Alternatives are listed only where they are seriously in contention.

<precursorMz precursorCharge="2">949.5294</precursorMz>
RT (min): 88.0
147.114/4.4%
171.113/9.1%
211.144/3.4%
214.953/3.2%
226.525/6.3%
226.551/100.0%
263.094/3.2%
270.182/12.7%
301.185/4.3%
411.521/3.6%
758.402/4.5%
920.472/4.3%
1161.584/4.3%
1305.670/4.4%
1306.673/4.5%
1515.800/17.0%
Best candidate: VAVLPLGSGALAGNGFALDR
P(correct): 90%
Monoisotopic mass: 1897.0421 Da; Mass error: +1.1 ppm; Intensity explained: 30%; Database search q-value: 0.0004; Protein: Argininosuccinate lyase (FOMPIDRAFT_1110671, S8ET75); Position in protein: 196-215
Ion assignments: {"b2": 171.11, "b3": 270.18, "y16^2": 758.40, "y9": 920.47, "y14": 1305.67, "y14+i": 1306.67, "y16": 1515.80}

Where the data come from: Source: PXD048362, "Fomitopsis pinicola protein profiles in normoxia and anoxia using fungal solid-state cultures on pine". The sample was obtained from Fomitopsis pinicola. For digestion, trypsin was used. The data come from Orbitrap Exploris 480.